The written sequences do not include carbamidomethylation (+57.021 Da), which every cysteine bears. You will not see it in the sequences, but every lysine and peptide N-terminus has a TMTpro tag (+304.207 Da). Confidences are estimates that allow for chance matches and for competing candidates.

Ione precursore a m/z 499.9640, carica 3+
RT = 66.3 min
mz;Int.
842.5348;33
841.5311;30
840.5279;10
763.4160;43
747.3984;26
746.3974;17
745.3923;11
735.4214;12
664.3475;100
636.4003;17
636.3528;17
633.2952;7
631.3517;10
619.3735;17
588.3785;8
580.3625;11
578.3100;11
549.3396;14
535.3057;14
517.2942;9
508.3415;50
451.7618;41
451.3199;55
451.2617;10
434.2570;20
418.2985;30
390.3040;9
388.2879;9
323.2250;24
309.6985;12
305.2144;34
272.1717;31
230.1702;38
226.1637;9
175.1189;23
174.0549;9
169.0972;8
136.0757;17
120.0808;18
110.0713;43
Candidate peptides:
- ETEVVQGK | near certain, 99%
PTMs: only the fixed ones
Formula: C53[13C]14H114N12[15N]4O21
Mass error: +0.4 ppm
Cleavages seen: 7 of 7
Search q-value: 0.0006
From protein: Trophoblast glycoprotein (TPBG, Q13641)
Location: 311-318
Neutral mass: 1496.870 Da
Assignments:
664.3475 → b3
451.3199 → y1
508.3415 → y2
763.4160 → b4
305.2144 → intact tag
434.2570 → b1
636.4003 → y3
636.3528 → a3
619.3735 → y3-NH3
535.3057 → b2
735.4214 → a4
226.1637 → y1++
517.2942 → b2-H2O

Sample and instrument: The sample was prepared from Homo sapiens. The protease used was trypsin. Tandem mass spectra were obtained on Orbitrap Exploris 480 by means of HCD fragmentation.